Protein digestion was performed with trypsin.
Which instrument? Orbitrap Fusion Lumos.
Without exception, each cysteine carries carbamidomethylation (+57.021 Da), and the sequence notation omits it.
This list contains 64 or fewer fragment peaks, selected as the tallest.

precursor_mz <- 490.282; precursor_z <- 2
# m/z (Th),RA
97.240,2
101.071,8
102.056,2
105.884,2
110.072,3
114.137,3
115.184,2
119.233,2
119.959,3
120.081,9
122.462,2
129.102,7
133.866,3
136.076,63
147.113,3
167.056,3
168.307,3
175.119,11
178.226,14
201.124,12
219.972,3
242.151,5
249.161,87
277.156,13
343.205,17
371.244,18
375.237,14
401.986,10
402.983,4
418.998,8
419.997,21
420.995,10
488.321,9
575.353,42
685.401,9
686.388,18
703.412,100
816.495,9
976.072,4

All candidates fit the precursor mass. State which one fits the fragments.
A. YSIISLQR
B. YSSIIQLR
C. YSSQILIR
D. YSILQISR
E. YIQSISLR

E - YIQSISLR. Count of matched b and y ions: 2 for A, 2 for B, 2 for C, 3 for D and 7 for E.

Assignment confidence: high
Fragment assignments: y1 = 175.119, y3 = 375.237, y4 = 488.321, y5 = 575.353, y6 = 703.412, y7 = 816.495, b2 = 277.156, y6-H2O = 685.401, y6-NH3 = 686.388, y6-H2O++ = 343.205, a2 = 249.161, int. SI = 201.124, int. IQ = 242.151, immonium Q = 101.071, immonium Y = 136.076